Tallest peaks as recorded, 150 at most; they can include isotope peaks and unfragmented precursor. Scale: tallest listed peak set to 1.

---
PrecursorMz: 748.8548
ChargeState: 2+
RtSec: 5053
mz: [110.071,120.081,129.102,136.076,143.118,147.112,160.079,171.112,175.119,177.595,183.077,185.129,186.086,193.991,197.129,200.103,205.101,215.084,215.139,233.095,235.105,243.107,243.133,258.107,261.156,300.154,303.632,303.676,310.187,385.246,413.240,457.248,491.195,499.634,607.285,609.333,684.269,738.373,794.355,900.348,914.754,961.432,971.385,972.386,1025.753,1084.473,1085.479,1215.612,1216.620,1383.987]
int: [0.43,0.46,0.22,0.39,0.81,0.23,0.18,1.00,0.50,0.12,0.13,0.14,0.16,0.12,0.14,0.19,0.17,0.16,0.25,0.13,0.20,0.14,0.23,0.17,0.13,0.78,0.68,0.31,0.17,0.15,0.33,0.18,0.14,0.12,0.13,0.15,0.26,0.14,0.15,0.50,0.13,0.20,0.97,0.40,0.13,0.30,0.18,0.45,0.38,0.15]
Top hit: GLELIASEN[Deamidated]FC[Carbamidomethyl]SR
Confidence: 95%
Chemical formula: C63H101N17O23S | Calculated monoisotopic mass: 1495.6977 Da | Protein: Serine hydroxymethyltransferase, mitochondrial (SHMT2, P34897) | Location: 70-82 | Measured neutral mass: 1495.695 Da | Order not fixed by the main ion series: G1-L2, S7-E8, N9-S12
Assignments:
m/z 171.112: b2
m/z 971.385: y8
m/z 143.118: a2
m/z 300.154: b3
m/z 900.348: y7
m/z 175.119: y1
m/z 120.081: imm F
m/z 972.386: y8 isotope
m/z 413.240: b4
m/z 1084.473: y9
m/z 684.269: y5
m/z 215.139: internal-LE-CO
m/z 243.133: internal-LE
m/z 1085.479: y9 isotope
m/z 385.246: a4
m/z 185.129: internal-IA

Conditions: The study covers Caenorhabditis elegans and Homo sapiens. Proteolysis: trypsin. Fragmentation: HCD; instrument: Q Exactive HF.